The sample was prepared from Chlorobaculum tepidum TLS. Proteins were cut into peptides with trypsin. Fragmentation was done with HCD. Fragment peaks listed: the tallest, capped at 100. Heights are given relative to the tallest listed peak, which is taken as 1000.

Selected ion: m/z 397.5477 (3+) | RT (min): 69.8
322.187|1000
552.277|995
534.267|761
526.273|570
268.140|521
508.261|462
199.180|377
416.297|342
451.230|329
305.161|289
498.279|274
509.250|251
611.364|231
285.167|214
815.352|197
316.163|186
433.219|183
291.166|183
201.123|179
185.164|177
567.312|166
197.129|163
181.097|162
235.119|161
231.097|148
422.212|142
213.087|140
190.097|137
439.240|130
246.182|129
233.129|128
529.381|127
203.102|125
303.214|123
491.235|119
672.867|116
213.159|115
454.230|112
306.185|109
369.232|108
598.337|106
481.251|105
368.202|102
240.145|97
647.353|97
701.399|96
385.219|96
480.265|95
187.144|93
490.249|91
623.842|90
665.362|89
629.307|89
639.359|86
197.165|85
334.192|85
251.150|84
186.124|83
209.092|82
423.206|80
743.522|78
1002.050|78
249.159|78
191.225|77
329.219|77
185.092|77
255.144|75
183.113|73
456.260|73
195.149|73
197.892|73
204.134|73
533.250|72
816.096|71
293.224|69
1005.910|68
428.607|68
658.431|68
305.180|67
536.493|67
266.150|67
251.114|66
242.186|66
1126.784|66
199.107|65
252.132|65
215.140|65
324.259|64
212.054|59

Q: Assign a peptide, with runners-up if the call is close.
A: QRPGSLTEFR, 0.99

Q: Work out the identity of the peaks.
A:
183.11  internal-SL-H2O
187.14  internal-LT-CO
197.13  internal-LT-H2O
201.12  internal-SL
203.10  internal-TE-CO
213.09  internal-TE-H2O
215.14  internal-LT
231.10  internal-TE
268.14  b2-NH3
285.17  b2
305.16  y2-NH3
322.19  y2
422.21  b4-NH3
433.22  y3-H2O
439.24  b4
451.23  y3
498.28  a5
508.26  b5-H2O
509.25  b5-NH3
526.27  b5
534.27  y4-H2O
552.28  y4
611.36  a6
639.36  b6
647.35  y5-H2O
665.36  y5

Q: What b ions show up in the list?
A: b2, b4, b5 and b6.